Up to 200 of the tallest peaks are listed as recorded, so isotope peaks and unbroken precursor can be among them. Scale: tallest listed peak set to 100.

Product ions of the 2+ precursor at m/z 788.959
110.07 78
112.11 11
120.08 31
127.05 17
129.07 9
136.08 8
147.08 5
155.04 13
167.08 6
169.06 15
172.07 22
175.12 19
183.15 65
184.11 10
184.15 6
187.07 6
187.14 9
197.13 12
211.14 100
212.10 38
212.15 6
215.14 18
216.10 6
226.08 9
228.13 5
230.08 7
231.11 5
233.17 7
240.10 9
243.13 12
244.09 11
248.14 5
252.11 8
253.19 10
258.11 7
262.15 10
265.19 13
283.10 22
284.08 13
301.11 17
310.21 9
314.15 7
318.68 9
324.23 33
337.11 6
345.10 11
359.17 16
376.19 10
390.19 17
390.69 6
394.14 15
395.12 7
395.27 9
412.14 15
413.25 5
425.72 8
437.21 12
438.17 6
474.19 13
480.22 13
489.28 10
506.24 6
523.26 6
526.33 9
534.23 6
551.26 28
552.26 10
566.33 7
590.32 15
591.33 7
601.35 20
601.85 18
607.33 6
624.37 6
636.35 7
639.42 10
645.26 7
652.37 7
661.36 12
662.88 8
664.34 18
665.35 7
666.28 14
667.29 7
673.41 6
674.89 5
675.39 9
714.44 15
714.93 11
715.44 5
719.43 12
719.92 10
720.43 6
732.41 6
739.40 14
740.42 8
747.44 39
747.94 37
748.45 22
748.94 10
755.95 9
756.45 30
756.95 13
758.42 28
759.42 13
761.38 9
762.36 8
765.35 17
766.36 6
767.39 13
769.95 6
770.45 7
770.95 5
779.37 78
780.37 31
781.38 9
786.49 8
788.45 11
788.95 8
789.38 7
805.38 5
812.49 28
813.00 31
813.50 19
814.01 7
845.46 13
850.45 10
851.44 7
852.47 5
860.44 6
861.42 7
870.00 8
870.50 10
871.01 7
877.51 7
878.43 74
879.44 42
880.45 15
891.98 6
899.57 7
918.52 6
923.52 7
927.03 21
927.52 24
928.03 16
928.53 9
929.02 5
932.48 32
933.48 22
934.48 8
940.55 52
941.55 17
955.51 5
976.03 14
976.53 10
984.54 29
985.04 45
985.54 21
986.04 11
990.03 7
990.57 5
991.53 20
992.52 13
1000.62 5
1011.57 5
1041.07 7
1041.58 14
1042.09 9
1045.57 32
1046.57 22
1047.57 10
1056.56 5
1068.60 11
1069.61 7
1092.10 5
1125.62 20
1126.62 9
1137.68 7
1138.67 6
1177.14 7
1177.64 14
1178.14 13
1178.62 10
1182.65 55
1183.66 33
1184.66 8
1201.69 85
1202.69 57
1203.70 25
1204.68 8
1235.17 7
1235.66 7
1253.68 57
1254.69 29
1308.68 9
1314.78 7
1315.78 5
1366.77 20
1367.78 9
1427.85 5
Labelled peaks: 175.12 y1 +R, 940.55 y8, 1068.60 y10 +GA, 1125.62 y11 +G, 1182.65 y12 +G, 1253.68 y13 +A, 1366.77 y14 +I, 740.42 y15++ +L, 211.14 b2 +[Delta:H(2)C(2)]-AL, 324.23 b3 +I, 395.27 b4 +A, 566.33 b7 +GGG, 923.52 y8-NH3, 845.46 b10-H2O, 183.15 a2, 172.07 GGG internal, 184.15 a2 isotope, 212.15 b2 isotope, 941.55 y8 isotope, 1069.61 y10 isotope, 1126.62 y11 isotope, 1183.66 y12 isotope, 1184.66 y12 2nd isotope, 1254.69 y13 isotope, 1367.78 y14 isotope
Suggested sequence: [Delta:H(2)C(2)]-ALIAGGGAPEIELALR (fairly confident, 85%)
Mods: an acetaldehyde adduct on the N-terminus
Matched intensity: 20%
Bond coverage: 9 of 15
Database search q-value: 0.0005
From protein: T-complex protein 1 subunit delta (Cct4, P80315)
Observed mass: 1575.903 Da
Order not shown by the fragments: P9-L15

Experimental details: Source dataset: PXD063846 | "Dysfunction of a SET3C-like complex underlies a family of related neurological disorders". This sample is of Mus musculus origin. Proteolytic enzyme: trypsin. Frag. method: HCD.